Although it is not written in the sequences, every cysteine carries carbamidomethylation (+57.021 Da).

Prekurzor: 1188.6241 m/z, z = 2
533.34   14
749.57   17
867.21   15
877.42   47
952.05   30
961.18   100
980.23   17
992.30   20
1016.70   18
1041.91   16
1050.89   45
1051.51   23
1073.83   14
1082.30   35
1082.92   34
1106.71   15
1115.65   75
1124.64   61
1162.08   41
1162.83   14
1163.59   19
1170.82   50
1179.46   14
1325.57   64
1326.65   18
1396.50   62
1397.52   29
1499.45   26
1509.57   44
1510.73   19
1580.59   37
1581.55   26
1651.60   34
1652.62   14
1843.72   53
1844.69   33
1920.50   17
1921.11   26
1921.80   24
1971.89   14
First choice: IVNEPTAAALAYGLDKTDKEEK
Est. probability: 99%
Calculated mass: 2375.2220 Da
Explained intensity: 71%
Protein match: Chaperone protein DnaK (dnaK, A0A2T5ILN3)
Species: Trichococcus patagoniensis
Stretches of unproven order: I1-V2, N3-E4, P5-A7, Y12-L14, K16-D18
Ions assigned: [(961.18, "y18^2+"), (1115.65, "b21^2+"), (1325.57, "y11"), (1396.50, "y12"), (1843.72, "b18"), (877.42, "y7"), (1050.89, "b20^2+"), (1509.57, "y13"), (1580.59, "y14"), (1082.30, "y20^2+"), (1651.60, "y15"), (1844.69, "b18 isotope"), (1397.52, "y12 isotope"), (1921.11, "y18"), (1499.45, "b15"), (1581.55, "y14 isotope"), (1051.51, "b11"), (992.30, "y8"), (1510.73, "y13 isotope"), (1326.65, "y11 isotope"), (980.23, "b10"), (867.21, "b9"), (533.34, "y4"), (1971.89, "b19"), (1652.62, "y15 isotope"), (1179.46, "parent-H2O^2+")]

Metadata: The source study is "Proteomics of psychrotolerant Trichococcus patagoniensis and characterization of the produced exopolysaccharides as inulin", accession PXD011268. The sample analysed here came from Trichococcus patagoniensis. Recorded for this sample: strain: DSM 18806T; material: cells; treatment: growth at 30 °C; extract: French press lysate, in-gel tryptic digest; fraction: gel slice a. The digestion used trypsin. Instrument: LTQ Orbitrap (fragmentation by CID). MS2 resolution: low (0.5 m/z tolerance).